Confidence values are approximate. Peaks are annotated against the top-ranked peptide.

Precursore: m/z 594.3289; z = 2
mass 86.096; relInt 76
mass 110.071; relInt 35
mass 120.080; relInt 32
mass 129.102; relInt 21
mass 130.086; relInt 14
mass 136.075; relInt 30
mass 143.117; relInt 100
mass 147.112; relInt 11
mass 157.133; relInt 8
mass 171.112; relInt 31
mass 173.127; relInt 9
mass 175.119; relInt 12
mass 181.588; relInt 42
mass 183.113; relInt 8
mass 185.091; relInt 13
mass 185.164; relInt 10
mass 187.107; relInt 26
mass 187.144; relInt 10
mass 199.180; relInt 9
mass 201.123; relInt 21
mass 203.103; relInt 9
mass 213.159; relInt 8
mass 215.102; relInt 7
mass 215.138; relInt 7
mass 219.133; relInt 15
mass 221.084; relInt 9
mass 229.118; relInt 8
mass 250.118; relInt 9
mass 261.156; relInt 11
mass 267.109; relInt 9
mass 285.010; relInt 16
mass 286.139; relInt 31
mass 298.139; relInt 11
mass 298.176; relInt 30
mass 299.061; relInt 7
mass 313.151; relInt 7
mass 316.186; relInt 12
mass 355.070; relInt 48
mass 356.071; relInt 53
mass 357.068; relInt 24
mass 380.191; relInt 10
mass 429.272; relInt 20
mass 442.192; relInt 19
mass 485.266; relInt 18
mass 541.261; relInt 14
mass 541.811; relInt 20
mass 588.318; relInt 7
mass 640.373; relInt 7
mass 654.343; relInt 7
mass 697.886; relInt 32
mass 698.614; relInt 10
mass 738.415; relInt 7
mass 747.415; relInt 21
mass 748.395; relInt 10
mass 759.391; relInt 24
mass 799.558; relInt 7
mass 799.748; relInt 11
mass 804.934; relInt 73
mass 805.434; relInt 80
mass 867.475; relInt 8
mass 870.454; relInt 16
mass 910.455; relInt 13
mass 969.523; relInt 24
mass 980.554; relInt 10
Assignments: 86.096: L/I immonium, 185.091: b2-H2O+, 201.123: y2-H2O+, 203.103: b2+, 219.133: y2+, 298.176: b3-H2O+, 316.186: b3+, 429.272: b4+, 759.391: y8+, 870.454: b9+, 969.523: b10+
Leading candidate: TTLLPSGAEVLS
Certainty: medium, 80%
Neutral mass: 1186.643 Da

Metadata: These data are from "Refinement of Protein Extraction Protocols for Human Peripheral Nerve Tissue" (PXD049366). Material from Homo sapiens was analysed. Methods study comparing protein extraction protocols for fresh-frozen human sural nerve tissue: 8 M urea versus RIPA buffer, homogenised by Bioruptor sonication or Bullet Blender, plus a combined RIPA-then-urea Bullet Blender protocol. The combined protocol was also applied to different tissue amounts (0.6 to 10 mg) from the same nerve to find the minimum input giving consistent protein identification. Sample details: material: sural nerve tissue, fresh frozen; extract: RIPA buffer then 8 M urea, Bullet Blender; dose: 10000 µg tissue. The peptides come from proteins digested with trypsin. Spectra from Orbitrap Eclipse, fragmentation method HCD.